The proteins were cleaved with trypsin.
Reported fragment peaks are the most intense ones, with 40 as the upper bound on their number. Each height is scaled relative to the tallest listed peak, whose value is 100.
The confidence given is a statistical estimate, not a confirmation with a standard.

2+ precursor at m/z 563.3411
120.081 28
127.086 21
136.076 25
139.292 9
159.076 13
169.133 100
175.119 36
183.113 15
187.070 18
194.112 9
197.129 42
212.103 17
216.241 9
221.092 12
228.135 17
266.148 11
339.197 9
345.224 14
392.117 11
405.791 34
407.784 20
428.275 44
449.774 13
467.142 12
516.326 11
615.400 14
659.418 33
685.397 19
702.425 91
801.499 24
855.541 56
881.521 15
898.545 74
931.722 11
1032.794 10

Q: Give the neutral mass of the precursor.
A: Using (m/z − 1.00728) × 2, the mass is 1124.668 Da.

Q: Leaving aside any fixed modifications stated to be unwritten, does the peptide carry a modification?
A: Yes, list carbamylation on K8.

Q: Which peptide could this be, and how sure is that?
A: GAVPVSVK(carb)GLR, fairly confident

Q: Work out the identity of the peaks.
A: [(175.119, "y1"), (228.135, "b3"), (345.224, "y3"), (449.774, "y8²⁺"), (516.326, "y4"), (615.400, "y5"), (685.397, "y6-NH3"), (702.425, "y6"), (801.499, "y7"), (881.521, "y8-NH3"), (898.545, "y8")]